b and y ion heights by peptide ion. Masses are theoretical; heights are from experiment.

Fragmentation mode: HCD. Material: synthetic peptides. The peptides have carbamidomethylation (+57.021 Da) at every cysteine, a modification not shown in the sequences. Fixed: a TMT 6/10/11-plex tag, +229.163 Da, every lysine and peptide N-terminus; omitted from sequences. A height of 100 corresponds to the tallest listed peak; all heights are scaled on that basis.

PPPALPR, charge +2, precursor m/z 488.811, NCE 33
[175.119, 42] = y1
[272.172, 25] = y2
[325.703, 4] = y6²⁺
[327.223, 13] = b1
[456.293, 12] = y4
[553.346, 15] = y5
[592.366, 54] = b4
[650.398, 85] = y6
[705.450, 100] = b5

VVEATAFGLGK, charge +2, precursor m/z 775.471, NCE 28
[329.239, 100] = b1
[376.276, 20] = y1
[428.307, 63] = b2
[433.297, 56] = y2
[546.381, 16] = y3
[557.350, 60] = b3
[603.403, 64] = y4
[628.387, 38] = b4
[729.434, 35] = b5
[750.471, 59] = y5
[800.472, 46] = b6
[821.508, 35] = y6
[922.556, 31] = y7
[947.540, 29] = b7
[993.593, 37] = y8
[1004.561, 14] = b8
[1117.646, 18] = b9
[1122.636, 30] = y9
[1174.667, 5] = b10
[1221.704, 47] = y10

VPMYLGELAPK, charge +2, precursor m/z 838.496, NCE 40
[329.239, 71] = b1
[376.276, 16] = y1
[426.291, 4] = b2
[473.328, 100] = y2
[544.366, 23] = y3
[557.332, 13] = b3
[657.450, 9] = y4
[720.395, 9] = b4
[786.492, 3] = y5
[843.514, 10] = y6
[890.501, 4] = b6
[956.598, 4] = y7
[1019.543, 8] = b7
[1119.661, 2] = y8
[1132.627, 5] = b8

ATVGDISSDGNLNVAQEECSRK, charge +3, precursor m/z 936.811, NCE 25
[673.372, 38] = b5
[786.456, 12] = b6
[867.444, 100] = y13²⁺
[1011.989, 25] = y16²⁺
[1068.531, 75] = y17²⁺
[1075.547, 50] = b9
[1154.555, 38] = y19²⁺
[1254.614, 12] = y21²⁺

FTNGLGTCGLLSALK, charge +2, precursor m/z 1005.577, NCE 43
[376.276, 100] = y1
[377.239, 73] = b1
[478.286, 40] = b2
[489.360, 54] = y2
[560.397, 40] = y3
[592.329, 50] = b3
[647.429, 61] = y4
[649.351, 78] = b4
[760.513, 29] = y5
[762.435, 45] = b5
[819.456, 33] = b6
[873.597, 7] = y6
[920.504, 20] = b7
[930.619, 13] = y7
[1080.535, 13] = b8
[1090.649, 9] = y8
[1137.556, 32] = b9
[1248.718, 9] = y10
[1250.640, 21] = b10
[1363.724, 9] = b11
[1450.756, 5] = b12